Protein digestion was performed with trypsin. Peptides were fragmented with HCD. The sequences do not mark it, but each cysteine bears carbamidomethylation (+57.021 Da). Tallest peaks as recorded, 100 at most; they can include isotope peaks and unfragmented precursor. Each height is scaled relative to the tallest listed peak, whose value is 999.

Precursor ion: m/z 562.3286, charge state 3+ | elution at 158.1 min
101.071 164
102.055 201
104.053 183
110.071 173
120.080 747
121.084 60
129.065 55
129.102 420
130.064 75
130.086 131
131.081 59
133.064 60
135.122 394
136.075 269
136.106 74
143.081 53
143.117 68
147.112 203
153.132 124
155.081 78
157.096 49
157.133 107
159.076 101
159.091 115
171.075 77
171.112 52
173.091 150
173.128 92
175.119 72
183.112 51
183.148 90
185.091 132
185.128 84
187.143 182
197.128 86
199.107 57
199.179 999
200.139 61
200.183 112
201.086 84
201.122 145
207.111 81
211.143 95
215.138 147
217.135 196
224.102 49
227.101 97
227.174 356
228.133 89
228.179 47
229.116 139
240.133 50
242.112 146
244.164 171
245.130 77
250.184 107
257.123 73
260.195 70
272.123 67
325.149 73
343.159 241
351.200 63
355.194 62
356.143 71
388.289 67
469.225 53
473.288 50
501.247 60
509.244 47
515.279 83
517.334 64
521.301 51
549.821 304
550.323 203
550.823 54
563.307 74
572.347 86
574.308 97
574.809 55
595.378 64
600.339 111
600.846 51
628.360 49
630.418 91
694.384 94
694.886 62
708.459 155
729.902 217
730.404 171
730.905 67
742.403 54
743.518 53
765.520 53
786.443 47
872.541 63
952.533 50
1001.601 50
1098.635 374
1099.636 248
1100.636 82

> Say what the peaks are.
147.11 y1 +K, 260.20 y2 +L, 388.29 y3 +K, 517.33 y4 +E, 630.42 y5 +L, 872.54 y7 +EI, 1098.64 y9 +PE, 549.82 y9++, 600.34 y10++ +T, 694.38 y12++ +ST, 729.90 y13++ +A, 786.44 y14++ +L, 227.17 b2 +LL, 129.10 y1-H2O, 130.09 y1-NH3, 199.18 a2, 356.14 internal PEE, 469.23 internal PEEI, 102.06 imm. E, 200.18 a2 isotope, 228.18 b2 isotope, 550.32 y9++ isotope, 550.82 y9++ 2nd isotope, 694.89 y12++ isotope, 730.40 y13++ isotope, 730.91 y13++ 2nd isotope, 1099.64 y9 isotope, 1100.64 y9 2nd isotope

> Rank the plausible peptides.
LLASTTPEEILEKLK (prob. 0.99)

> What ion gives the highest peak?
The peak at m/z 199.179 belongs to a2, i.e. the first 2 residues (LL), charge 1+, minus CO.

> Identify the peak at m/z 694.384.
m/z 694.384 represents y12++, namely the last 12 residues (STTPEEILEKLK), charge 2+.

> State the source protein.
UPF0235 protein C15orf40 (C15orf40, Q8WUR7), residues 133 to 147.